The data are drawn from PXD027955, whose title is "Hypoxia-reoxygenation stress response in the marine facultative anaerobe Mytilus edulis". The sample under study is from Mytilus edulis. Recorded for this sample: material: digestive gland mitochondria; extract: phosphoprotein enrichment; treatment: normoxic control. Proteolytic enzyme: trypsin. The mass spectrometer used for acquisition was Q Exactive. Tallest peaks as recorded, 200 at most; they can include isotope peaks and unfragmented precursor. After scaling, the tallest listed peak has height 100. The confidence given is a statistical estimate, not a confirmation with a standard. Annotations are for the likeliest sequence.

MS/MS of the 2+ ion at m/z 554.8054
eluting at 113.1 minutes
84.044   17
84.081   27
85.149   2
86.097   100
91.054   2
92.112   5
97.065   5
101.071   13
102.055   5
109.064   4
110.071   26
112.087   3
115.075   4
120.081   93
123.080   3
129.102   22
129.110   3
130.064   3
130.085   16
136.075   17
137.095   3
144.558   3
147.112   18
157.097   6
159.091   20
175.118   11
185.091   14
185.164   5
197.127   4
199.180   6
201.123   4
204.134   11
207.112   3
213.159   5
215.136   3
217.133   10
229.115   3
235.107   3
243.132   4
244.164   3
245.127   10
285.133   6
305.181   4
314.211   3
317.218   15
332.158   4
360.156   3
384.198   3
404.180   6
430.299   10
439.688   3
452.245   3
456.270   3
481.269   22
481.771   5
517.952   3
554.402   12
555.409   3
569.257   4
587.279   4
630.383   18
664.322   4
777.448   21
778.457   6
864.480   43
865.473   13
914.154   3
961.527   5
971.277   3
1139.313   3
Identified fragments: 147.11 = y1 +K | 317.22 = y3 +GL | 430.30 = y4 +L | 630.38 = y6 +AE | 777.45 = y7 +F | 864.48 = y8 +S | 961.53 = y9 +P | 481.27 = y9++ | 245.13 = b2 +FP | 332.16 = b3 +S | 129.10 = y1-H2O | 130.09 = y1-NH3 | 217.13 = a2 | 157.10 = int PS-CO | 185.09 = int PS | 207.11 = int SF-CO | 215.14 = int EL-CO | 235.11 = int SF | 243.13 = int EL | 84.04 = E-H2O immonium | 84.08 = K-NH3 immonium | 86.10 = L/I immonium | 102.06 = E immonium | 120.08 = F immonium | 481.77 = y9++ 13C | 778.46 = y7 13C
Best candidate: FPSFAELGLK
Est. probability: 99%
Other possibilities: nothing close
Mods: none
Molecular formula: C54H81N11O14
Calculated monoisotopic mass: 1107.5964 Da
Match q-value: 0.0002
Source protein: Nitric oxide synthase 1 (MEDL_64768, A0A8S3VI22)
Position in protein: 536-545
Stretches of unproven order: A5-E6, G8-L9